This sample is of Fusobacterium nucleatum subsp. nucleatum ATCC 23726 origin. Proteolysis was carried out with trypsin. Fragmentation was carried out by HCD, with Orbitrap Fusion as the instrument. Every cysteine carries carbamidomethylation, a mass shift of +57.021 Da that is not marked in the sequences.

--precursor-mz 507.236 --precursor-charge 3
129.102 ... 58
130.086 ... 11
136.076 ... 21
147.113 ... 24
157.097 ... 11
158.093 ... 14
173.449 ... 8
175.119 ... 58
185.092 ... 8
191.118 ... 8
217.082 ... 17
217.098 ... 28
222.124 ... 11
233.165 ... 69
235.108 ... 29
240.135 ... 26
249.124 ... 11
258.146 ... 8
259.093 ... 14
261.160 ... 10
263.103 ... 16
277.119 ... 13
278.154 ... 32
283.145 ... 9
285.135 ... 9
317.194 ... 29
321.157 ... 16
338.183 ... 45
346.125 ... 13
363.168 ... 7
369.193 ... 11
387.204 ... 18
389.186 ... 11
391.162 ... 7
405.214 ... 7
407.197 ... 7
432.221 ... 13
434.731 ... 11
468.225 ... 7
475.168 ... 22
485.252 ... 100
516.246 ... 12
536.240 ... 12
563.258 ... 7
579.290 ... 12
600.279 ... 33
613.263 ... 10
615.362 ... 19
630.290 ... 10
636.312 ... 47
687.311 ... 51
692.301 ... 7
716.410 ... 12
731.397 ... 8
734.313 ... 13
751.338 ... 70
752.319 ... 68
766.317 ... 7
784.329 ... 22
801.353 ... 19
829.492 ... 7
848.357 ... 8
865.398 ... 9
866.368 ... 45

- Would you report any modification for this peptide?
  Nope.

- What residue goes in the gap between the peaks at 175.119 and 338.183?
  Taking the difference yields 163.064, in agreement with tyrosine (Y), residue mass 163.063.

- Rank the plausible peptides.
  #1 EKFENANSDFYR [high, 90%]

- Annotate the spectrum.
  imm Y at 136.076; y1-NH3 at 158.093; y1 at 175.119; b2-H2O at 240.135; b2 at 258.146; y2-NH3 at 321.157; y2 at 338.183; b3-H2O at 387.204; int(FEN) at 391.162; b3 at 405.214; y3-NH3 at 468.225; y3 at 485.252; b4-H2O at 516.246; y4 at 600.279; b5-H2O at 630.290; y5 at 687.311; y6-NH3 at 784.329; y6 at 801.353
Probable second peptide in the scan: FLSEEEMK [z=2] - y1 at 147.113; b2 at 261.160; y2 at 278.154; y3 at 407.197; y4 at 536.240; y6 at 752.319; y7 at 865.398; b7 at 866.368